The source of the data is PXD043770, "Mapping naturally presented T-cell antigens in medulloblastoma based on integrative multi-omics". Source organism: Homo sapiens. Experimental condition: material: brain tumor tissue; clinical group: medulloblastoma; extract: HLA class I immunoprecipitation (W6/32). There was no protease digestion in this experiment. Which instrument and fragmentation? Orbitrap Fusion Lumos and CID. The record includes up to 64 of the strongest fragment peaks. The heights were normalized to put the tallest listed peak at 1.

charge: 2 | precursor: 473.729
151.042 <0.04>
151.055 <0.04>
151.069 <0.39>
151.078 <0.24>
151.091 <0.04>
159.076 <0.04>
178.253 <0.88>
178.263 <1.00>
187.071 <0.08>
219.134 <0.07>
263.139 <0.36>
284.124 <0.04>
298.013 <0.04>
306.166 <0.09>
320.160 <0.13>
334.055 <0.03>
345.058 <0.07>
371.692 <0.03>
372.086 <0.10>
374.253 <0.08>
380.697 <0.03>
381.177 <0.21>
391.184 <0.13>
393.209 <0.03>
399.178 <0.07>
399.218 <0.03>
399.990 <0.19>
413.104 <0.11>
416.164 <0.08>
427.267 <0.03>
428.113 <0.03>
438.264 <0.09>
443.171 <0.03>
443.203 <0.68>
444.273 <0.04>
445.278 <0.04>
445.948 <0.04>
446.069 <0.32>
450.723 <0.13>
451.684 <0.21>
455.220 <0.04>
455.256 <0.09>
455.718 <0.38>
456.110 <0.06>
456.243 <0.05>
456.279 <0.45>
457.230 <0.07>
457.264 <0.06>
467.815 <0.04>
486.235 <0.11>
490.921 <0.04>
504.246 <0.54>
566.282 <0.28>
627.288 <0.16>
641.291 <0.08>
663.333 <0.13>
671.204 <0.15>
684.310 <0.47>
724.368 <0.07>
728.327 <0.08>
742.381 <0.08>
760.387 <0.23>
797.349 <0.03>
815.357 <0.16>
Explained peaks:
* 219.134 = y2
* 306.166 = y3
* 566.282 = y5
* 663.333 = y6
* 760.387 = y7
* 187.071 = b2
* 284.124 = b3
* 381.177 = b4
* 641.291 = b6
* 728.327 = b7
* 815.357 = b8
* 742.381 = y7-H2O
* 797.349 = b8-H2O
* 159.076 = a2
Best candidate: DAPPPYSSI (prob. 99%)
Bonds covered: 6 of 8; Precursor neutral mass: 945.443 Da